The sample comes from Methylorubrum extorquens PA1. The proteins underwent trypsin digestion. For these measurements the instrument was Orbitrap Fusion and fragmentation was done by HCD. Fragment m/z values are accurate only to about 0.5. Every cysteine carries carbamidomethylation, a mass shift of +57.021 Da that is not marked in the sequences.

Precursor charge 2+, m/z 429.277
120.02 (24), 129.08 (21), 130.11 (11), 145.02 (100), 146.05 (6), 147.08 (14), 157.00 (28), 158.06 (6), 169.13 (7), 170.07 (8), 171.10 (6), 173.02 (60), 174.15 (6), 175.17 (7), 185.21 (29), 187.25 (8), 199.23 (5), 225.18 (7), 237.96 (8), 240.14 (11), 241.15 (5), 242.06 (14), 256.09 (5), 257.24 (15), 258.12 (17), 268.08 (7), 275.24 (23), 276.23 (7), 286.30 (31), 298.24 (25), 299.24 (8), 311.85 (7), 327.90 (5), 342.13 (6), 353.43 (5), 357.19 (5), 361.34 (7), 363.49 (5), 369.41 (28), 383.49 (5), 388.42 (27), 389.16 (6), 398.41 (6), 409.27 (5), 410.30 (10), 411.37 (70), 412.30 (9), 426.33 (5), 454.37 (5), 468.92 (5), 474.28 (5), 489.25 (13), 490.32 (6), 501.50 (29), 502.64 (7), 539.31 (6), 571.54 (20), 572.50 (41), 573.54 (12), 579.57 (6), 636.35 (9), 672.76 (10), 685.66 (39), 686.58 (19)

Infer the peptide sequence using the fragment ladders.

Charge 2+ and m/z 429.277 put the neutral mass of the precursor at 856.539 Da.

For the y series, read from the C-terminus and start from water plus a proton (19.018):
y1 147.08: +128.06 = K/Q
y2 275.24: +128.16 = K/Q
y3 388.42: +113.18 = L/I
y4 501.50: +113.08 = L/I
y5 572.50: +71.00 = A
y6 685.66: +113.16 = L/I
The whole peptide (MH+) lies 171.89 above the last y ion, matching a gap that fits A + T, or D + G (order open)

The b ladder begins at 1.007 (a proton) and is read from the N-terminus:
b2 173.02: +172.01 = a gap that fits A + T, or D + G (order open)
b3 286.30: +113.28 = L/I
b4 357.19: +70.89 = A

The steps fix <172.01>LALL(K/Q)(K/Q), where a mass stands for residues that they leave open. L stands for leucine or isoleucine, which have the same mass.

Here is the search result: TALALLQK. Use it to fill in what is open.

172.01 = TA (calculated 172.085)
The whole peptide comes to 856.538 Da, against 856.539 measured.

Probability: 99%
Explained peaks:
147.08	y1
275.24	y2
388.42	y3
501.50	y4
572.50	y5
685.66	y6
173.02	b2
286.30	b3
357.19	b4
257.24	y2-H2O
145.02	a2
258.12	a3 or y2-NH3
502.64	y4 13C
573.54	y5 13C
686.58	y6 13C